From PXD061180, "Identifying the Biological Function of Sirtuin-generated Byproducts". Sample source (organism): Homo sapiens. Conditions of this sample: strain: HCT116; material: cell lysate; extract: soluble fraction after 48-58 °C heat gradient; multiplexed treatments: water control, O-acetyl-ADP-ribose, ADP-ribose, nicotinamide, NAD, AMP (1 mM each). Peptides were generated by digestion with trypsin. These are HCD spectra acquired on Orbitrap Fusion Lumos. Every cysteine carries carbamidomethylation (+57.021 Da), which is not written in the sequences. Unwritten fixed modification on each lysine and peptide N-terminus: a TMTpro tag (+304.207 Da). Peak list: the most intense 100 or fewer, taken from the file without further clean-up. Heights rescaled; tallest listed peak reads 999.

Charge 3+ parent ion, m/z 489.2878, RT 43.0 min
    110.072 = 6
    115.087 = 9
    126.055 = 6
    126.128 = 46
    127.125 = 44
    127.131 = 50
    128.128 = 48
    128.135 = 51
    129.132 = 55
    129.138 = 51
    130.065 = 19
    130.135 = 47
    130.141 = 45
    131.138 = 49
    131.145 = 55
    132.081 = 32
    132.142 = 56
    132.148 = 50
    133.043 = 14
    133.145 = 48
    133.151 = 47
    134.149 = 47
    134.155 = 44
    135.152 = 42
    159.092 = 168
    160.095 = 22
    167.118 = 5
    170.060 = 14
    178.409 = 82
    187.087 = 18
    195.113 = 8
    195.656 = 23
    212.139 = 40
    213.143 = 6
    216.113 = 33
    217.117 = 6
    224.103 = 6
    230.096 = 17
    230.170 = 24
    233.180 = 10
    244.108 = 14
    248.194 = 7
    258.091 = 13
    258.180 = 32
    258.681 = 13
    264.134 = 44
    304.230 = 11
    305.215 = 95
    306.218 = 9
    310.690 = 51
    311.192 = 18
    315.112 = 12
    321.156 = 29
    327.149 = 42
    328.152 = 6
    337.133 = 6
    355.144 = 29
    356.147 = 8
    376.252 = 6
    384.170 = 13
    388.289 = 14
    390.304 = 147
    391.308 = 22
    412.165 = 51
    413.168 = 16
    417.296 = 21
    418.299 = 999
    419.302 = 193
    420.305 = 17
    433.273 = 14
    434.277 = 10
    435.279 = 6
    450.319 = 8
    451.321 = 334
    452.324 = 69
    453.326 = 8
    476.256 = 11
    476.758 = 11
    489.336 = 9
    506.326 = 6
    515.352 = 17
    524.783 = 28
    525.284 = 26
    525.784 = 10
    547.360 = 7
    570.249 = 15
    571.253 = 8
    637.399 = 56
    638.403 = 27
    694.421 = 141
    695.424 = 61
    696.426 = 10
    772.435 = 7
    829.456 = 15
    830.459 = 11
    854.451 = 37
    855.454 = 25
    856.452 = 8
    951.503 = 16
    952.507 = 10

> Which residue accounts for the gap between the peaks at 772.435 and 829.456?
The spacing comes out at 57.021. That corresponds to glycine (G), residue mass 57.021.

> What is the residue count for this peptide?
Peptide length = 7 residues.

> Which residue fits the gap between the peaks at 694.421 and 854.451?
Observed difference: 160.030. Matching residue: cysteine (C) with carbamidomethylation. Residue mass: 160.031.

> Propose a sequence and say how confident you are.
IPPCGWK
Confidence: 0.99

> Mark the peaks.
418.299 b1, 451.321 y1, 419.302 b1 isotope, 159.092 W immonium, 390.304 a1, 694.421 y3, 305.215 tag ion, 452.324 y1 isotope, 695.424 y3 isotope, 637.399 y2, 132.142 tag reporter, 129.132 tag reporter, 131.145 tag reporter, 128.135 tag reporter, 310.690 y2-NH3 2+, 129.138 tag reporter, 412.165 internal-PPCG, 127.131 tag reporter, 132.148 tag reporter, 131.138 tag reporter, 133.145 tag reporter, 128.128 tag reporter, 134.149 tag reporter, 133.151 tag reporter, 130.135 tag reporter, 126.128 tag reporter, 130.141 tag reporter, 127.125 tag reporter, 134.155 tag reporter, 135.152 tag reporter, 854.451 y4, 216.113 internal-GW-CO, 355.144 internal-PPC, 524.783 y6 2+, 638.403 y2 isotope, 525.284 y6 2+ isotope, 855.454 y4 isotope, 391.308 a1 isotope, 160.095 W immonium isotope, 311.192 y2-NH3 2+ isotope, 515.352 b2, 420.305 b1 2nd isotope, 230.096 internal-PC-CO, 951.503 y5, 413.168 internal-PPCG isotope, 829.456 b5, 133.043 C(cam) immonium, 244.108 internal-GW, 258.091 internal-PC, 315.112 internal-PCG, 476.256 y5 2+, 476.758 y5 2+ isotope, 830.459 b5 isotope, 696.426 y3 2nd isotope, 525.784 y6 2+ 2nd isotope, 952.507 y5 isotope, 306.218 tag ion isotope, 195.113 internal-PP, 453.326 y1 2nd isotope, 856.452 y4 2nd isotope, 356.147 internal-PPC isotope, 772.435 b4, 217.117 internal-GW-CO isotope, 167.118 internal-PP-CO

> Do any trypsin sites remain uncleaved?
No missed cleavages.

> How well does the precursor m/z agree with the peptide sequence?
Theoretical m/z = 489.2876, thus error = +0.5 ppm.

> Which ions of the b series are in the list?
b1, b2, b4 and b5.